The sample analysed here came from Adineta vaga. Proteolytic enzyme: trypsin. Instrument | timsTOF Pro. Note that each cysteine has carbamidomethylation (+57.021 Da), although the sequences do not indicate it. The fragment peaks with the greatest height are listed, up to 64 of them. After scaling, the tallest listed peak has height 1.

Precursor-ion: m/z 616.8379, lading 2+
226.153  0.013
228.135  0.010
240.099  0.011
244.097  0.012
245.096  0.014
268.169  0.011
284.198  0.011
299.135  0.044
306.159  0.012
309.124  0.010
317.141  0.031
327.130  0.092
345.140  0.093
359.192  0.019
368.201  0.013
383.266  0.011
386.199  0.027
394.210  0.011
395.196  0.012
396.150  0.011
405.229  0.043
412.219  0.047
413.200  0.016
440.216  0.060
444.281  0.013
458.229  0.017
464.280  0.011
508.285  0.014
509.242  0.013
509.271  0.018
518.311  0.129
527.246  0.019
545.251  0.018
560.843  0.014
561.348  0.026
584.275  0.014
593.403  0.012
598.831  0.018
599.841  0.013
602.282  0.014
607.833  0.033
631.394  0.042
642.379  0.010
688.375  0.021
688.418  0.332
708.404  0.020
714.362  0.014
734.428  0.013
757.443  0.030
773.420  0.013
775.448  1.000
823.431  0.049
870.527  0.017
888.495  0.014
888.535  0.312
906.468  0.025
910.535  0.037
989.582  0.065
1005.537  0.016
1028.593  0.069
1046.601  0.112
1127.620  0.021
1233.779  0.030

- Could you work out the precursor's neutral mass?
  In daltons, 1231.661, from (m/z − 1.00728) × 2.

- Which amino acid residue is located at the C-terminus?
  Arginine [R].

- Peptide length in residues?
  12 amino acid residues.

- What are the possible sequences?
    DAGTISGLIVMR | 99%

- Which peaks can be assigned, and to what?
  306.159 = y2, 405.229 = y3, 518.311 = y4, 631.394 = y5, 688.418 = y6, 775.448 = y7, 888.535 = y8, 989.582 = y9, 1046.601 = y10, 345.140 = b4, 458.229 = b5, 545.251 = b6, 602.282 = b7, 757.443 = y7-H2O, 870.527 = y8-H2O, 1028.593 = y10-H2O, 327.130 = b4-H2O, 440.216 = b5-H2O, 527.246 = b6-H2O, 584.275 = b7-H2O, 607.833 = precursor-H2O²⁺, 284.198 = GLI internal, 359.192 = GTIS internal, 383.266 = GLIV internal